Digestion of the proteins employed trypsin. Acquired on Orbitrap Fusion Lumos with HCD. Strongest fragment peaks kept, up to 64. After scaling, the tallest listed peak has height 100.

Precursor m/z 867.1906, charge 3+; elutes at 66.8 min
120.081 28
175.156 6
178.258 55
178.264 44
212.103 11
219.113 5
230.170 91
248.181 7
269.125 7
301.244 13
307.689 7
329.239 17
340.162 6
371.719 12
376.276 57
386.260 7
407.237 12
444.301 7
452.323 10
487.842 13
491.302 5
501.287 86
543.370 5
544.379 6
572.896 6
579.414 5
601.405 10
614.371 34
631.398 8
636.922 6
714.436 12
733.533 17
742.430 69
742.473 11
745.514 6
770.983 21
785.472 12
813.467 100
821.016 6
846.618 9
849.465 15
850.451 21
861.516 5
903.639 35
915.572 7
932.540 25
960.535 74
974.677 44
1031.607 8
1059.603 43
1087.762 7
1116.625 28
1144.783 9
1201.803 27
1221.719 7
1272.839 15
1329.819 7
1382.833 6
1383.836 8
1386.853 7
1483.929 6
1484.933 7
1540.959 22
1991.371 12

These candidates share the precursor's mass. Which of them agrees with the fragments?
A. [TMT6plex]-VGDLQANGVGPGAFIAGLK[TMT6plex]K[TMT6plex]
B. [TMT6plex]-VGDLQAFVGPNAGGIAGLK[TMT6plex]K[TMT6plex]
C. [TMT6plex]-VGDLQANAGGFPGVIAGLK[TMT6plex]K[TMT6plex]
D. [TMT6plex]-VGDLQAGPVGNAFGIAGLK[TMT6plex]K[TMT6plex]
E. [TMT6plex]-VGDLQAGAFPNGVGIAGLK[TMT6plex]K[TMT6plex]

Option B: [TMT6plex]-VGDLQAFVGPNAGGIAGLK[TMT6plex]K[TMT6plex]. b and y ions that find a matching peak: 15 for A, 28 for B, 15 for C, 17 for D and 17 for E.

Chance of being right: 99%
Explained peaks: 120.08: immonium F, 212.10: internal PN, 219.11: internal AF, 230.17: tag ion, 269.13: internal GPN, 301.24: a1, 329.24: b1, 340.16: internal GPNA, 376.28: y1, 386.26: b2, 452.32: y4++, 487.84: y5++, 501.29: b3, 544.38: y6++, 572.90: y7++, 601.41: y8++, 614.37: b4, 636.92: y9++, 714.44: a5, 733.53: y2, 742.43: b5, 742.47: y11++, 770.98: y12++, 785.47: a6, 813.47: b6, 846.62: y3, 861.52: parent-NH3+++, 903.64: y4, 932.54: a7, 960.54: b7, 974.68: y5, 1031.61: a8, 1059.60: b8, 1087.76: y6, 1116.63: b9, 1144.78: y7, 1201.80: y8, 1272.84: y9, 1483.93: y11, 1484.93: y11 M+1, 1540.96: y12